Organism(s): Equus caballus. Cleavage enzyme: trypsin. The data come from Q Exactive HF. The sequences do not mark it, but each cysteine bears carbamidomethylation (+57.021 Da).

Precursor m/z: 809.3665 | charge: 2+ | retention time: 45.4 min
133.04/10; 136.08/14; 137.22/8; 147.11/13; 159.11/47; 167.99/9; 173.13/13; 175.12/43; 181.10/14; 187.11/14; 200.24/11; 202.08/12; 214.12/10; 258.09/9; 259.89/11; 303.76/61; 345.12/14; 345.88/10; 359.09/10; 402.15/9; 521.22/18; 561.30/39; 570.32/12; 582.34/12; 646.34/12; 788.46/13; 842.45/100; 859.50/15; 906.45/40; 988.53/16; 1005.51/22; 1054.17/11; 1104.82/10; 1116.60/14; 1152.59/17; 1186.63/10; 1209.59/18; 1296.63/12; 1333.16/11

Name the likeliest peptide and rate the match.
CPSGFYPYPM[Oxidation]QVR
Probability: 99%

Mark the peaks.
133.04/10 a1; 136.08/14 immonium Y; 137.22/8 ?; 147.11/13 ?; 159.11/47 ?; 167.99/9 ?; 173.13/13 ?; 175.12/43 y1; 181.10/14 ?; 187.11/14 ?; 200.24/11 ?; 202.08/12 ?; 214.12/10 ?; 258.09/9 b2; 259.89/11 ?; 303.76/61 ?; 345.12/14 b3; 345.88/10 ?; 359.09/10 ?; 402.15/9 b4; 521.22/18 ?; 561.30/39 ?; 570.32/12 ?; 582.34/12 y5-CH4SO; 646.34/12 y5; 788.46/13 ?; 842.45/100 y7-CH4SO; 859.50/15 ?; 906.45/40 y7; 988.53/16 ?; 1005.51/22 ?; 1054.17/11 ?; 1104.82/10 ?; 1116.60/14 ?; 1152.59/17 y9-CH4SO; 1186.63/10 ?; 1209.59/18 ?; 1296.63/12 ?; 1333.16/11 ?